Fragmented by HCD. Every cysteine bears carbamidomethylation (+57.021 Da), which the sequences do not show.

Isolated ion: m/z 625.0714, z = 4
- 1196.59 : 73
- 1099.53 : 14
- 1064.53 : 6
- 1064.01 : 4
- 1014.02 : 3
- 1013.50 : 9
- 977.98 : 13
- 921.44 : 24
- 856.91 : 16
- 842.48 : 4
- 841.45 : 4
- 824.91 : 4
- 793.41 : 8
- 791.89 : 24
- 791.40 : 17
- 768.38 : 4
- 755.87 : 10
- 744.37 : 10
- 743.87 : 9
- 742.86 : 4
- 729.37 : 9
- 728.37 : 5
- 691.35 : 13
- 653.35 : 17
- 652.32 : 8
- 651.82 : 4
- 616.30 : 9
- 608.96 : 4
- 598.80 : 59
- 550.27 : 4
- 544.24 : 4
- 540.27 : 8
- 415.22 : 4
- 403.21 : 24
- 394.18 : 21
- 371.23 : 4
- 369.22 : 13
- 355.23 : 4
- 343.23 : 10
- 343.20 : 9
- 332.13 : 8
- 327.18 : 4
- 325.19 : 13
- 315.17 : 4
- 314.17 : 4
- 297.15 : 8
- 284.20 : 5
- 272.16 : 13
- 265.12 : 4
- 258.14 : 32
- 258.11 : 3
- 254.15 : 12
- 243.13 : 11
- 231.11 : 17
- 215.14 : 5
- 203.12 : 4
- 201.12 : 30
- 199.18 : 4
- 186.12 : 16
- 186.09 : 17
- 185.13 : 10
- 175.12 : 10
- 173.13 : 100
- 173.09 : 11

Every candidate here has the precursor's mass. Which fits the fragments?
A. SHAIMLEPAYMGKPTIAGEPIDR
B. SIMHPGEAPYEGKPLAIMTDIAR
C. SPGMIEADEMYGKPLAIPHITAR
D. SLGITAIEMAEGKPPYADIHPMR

Choice D (SLGITAIEMAEGKPPYADIHPMR).

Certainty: very strong, 99%
Peak labels: 173.09 is internal TA; 173.13 is a2; 175.12 is y1; 185.13 is internal AI; 186.12 is internal GK; 201.12 is b2; 215.14 is internal IT; 243.13 is internal IE; 254.15 is internal GIT-H2O; 258.11 is internal AEG; 258.14 is b3; 272.16 is internal GIT; 284.20 is internal LGI; 297.15 is internal EGK-H2O; 314.17 is internal AIE; 315.17 is internal EGK; 327.18 is y5++; 332.13 is internal EMA; 343.20 is internal GITA; 343.23 is a4; 371.23 is b4; 403.21 is y3; 415.22 is internal TAIE; 540.27 is y4; 544.24 is internal PPYAD; 550.27 is y9++; 598.80 is y10++; 652.32 is y17+++; 653.35 is y5; 691.35 is y12++; 755.87 is y13++; 768.38 is y6; 791.40 is y14++; 791.89 is y14++ isotope; 856.91 is y15++; 921.44 is y16++; 977.98 is y17++; 1013.50 is y18++; 1064.01 is y19++; 1099.53 is y9; 1196.59 is y10